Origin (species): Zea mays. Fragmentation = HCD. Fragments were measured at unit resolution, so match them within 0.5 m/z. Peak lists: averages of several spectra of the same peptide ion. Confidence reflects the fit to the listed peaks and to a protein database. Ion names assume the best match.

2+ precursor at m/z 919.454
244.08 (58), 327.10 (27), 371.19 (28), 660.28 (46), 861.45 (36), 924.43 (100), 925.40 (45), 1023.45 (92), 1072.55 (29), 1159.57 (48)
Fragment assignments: 924.43 is y8, 1023.45 is y9 +V, 925.40 is y8 isotope
Peptide: LEGWESLVTVISSDM(+15.99)R
Confidence: 60%